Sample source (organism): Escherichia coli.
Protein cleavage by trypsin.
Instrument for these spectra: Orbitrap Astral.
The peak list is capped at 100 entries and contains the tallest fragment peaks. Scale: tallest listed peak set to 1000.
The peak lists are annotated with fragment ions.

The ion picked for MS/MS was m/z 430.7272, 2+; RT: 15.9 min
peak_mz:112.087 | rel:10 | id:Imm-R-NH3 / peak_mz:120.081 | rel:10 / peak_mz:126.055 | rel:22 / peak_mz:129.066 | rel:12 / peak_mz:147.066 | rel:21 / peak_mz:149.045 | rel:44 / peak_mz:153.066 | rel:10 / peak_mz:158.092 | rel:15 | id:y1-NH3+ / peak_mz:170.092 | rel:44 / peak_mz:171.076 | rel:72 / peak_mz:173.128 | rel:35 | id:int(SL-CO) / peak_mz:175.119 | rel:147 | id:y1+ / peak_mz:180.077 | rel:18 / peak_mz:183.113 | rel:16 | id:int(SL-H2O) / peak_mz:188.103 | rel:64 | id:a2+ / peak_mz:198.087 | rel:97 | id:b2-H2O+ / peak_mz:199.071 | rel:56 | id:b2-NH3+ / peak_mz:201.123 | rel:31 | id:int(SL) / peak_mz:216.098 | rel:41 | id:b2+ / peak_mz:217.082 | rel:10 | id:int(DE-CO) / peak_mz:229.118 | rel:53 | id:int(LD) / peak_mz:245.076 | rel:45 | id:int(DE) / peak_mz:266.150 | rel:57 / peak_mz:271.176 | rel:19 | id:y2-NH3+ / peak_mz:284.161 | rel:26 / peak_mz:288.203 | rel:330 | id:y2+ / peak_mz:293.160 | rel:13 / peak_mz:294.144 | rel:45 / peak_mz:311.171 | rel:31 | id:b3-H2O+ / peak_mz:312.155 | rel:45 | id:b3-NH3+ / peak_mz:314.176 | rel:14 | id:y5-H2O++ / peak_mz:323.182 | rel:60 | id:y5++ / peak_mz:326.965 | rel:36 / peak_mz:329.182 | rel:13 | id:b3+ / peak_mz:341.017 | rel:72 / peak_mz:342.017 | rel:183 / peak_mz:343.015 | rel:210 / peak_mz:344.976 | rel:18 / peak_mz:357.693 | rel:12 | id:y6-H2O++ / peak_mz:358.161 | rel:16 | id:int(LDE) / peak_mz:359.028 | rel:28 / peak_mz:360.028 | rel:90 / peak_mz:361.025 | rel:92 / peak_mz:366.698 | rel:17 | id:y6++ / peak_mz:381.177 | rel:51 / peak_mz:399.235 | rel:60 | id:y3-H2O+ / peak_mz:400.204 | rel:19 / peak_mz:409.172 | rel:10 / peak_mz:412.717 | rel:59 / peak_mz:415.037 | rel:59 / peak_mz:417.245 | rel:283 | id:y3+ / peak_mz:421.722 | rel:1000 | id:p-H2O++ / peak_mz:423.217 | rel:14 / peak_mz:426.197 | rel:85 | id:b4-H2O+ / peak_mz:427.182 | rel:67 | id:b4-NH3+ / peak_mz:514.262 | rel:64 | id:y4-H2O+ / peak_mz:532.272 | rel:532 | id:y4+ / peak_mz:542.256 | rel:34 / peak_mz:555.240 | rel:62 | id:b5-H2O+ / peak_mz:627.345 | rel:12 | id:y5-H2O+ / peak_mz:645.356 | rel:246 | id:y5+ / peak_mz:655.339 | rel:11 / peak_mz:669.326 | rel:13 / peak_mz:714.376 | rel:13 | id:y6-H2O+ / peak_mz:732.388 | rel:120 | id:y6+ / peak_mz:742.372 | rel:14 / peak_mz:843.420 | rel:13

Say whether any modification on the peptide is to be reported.
No reportable modification.

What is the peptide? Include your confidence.
QSLDELR (prob. 99%)

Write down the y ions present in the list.
y1, y2, y3, y4, y5 and y6.